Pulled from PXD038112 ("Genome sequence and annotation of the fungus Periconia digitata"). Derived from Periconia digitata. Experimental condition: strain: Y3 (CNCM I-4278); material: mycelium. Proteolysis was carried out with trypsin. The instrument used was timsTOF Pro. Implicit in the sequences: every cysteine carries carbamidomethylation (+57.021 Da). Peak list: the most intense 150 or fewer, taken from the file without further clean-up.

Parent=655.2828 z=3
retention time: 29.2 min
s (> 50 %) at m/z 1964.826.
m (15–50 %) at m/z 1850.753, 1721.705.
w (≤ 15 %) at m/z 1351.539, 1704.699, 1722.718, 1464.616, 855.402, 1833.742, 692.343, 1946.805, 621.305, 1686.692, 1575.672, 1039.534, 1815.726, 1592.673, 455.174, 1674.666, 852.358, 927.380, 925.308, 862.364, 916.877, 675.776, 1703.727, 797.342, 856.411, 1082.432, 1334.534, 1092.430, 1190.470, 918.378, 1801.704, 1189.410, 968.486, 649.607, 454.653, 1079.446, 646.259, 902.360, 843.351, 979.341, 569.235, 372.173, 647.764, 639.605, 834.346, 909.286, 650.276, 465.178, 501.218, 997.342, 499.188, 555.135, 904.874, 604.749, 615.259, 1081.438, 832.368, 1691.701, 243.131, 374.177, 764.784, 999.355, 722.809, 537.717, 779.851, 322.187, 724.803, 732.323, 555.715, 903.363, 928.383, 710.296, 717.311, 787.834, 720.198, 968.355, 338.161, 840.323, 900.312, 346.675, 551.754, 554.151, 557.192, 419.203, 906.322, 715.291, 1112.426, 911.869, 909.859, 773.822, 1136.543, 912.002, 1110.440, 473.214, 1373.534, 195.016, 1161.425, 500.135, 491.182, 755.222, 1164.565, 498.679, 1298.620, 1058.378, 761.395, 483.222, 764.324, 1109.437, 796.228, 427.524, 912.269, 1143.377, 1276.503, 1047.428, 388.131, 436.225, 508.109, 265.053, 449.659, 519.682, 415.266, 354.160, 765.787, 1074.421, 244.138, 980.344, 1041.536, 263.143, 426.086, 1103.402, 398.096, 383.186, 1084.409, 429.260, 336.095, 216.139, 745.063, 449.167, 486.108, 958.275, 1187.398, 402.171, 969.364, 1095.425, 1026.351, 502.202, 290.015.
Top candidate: IEEELGSNAIYAGQNFR with an iron(III) ion in place of three protons (+52.911 Da) (unlocalised) (good, 90%)
Source protein: Enolase (PDIGIT_LOCUS14994, A0A9W4XRQ3)
Protein positions: 417-433
Organism: Periconia digitata
Neutral mass: 1962.827 Da
Marked peaks:
b2 243.13
y2 322.19
y6-NH3 2+ 338.16
y6 2+ 346.68
b3-H2O 354.16
b3 372.17
y3-NH3 419.20
y3 436.23
y5 621.31
prec-NH3 3+ 649.61
y6 692.34
y14-H2O 2+ 787.83
y15-H2O 2+ 852.36
y7 855.40
y7 M+1 856.41
y16-H2O 2+ 916.88
b8 925.31
y8 968.49
b9-NH3 979.34
b9-NH3 M+1 980.34
y9 1039.53
a10 1081.44
b10 1109.44
b10 M+1 1110.44
y10-NH3 1136.54
y14 1592.67
y15-H2O 1703.73
y15-NH3 1704.70
y15 1721.71
y15 M+1 1722.72
y16-NH3 1833.74
y16 1850.75